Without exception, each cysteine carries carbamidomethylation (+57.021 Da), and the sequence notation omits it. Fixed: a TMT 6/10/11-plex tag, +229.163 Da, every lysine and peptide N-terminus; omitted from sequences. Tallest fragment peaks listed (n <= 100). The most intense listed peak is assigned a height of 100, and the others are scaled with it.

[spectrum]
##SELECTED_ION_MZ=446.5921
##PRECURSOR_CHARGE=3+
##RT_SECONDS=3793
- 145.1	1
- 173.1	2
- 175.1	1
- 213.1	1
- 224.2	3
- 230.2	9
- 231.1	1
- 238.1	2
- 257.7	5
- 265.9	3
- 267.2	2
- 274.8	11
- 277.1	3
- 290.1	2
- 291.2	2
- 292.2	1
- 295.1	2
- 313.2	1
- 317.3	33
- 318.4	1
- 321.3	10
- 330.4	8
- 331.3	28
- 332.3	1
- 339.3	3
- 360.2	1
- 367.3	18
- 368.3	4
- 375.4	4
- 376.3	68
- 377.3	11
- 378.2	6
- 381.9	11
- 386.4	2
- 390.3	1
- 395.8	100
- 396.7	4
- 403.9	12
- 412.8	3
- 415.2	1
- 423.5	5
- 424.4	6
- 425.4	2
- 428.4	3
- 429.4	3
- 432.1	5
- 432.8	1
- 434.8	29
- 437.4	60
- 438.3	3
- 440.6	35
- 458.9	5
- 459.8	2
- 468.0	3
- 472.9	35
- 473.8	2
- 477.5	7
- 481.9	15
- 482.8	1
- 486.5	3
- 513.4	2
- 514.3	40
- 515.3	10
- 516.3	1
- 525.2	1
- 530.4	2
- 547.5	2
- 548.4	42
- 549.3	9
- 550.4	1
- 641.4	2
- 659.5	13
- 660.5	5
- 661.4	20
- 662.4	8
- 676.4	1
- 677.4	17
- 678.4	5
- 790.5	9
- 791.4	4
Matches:
* HFFETAK (99%)
Modified residues: only the fixed ones | Formula: C58[13C]8H98N12[15N]2O15 | Mass error: -0.0 ppm | Protein match: Uroporphyrinogen decarboxylase (hemE, P16891) | Location: 338-344 | Observed mass: 1336.754 Da
Ions assigned: b4++ at 395.8, y1 at 376.3, b5-H2O++ at 437.4, y3 at 548.4, b2 at 514.3, prec-H2O+++ at 440.6, b6-H2O++ at 472.9, b3++ at 331.3, b3 at 661.4, b1 at 367.3, y4 at 677.4, b6++ at 481.9, y4-H2O at 659.5, y5-H2O++ at 403.9, y3++ at 274.8, y1 iso1 at 377.3, b2 iso1 at 515.3, b4 at 790.5, y3 iso1 at 549.3, b3 iso1 at 662.4, y4-H2O iso1 at 660.5, b2++ at 257.7, y4 iso1 at 678.4, b1 iso1 at 368.3, b4 iso1 at 791.4, y2++ at 224.2, y5++ at 412.8, y3-H2O at 530.4

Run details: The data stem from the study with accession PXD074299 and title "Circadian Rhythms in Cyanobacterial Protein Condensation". Organism of origin: Synechococcus elongatus PCC 7942 = FACHB-805. The study asks how the circadian clock controls glycogen metabolism in the cyanobacterium Synechococcus elongatus PCC 7942, focusing on rhythmic condensation of glycogen synthase GlgA. Cells collected at dawn and dusk were separated into insoluble pellet and soluble supernatant fractions, and their proteomes were compared by TMT-labelled quantitative proteomics. Conditions of this sample: strain: PCC 7942; time: dusk; extract: insoluble pellet fraction. Digestion was done with trypsin. Acquisition: CID on Orbitrap Fusion Lumos. MS2 resolution: low (0.5 m/z tolerance).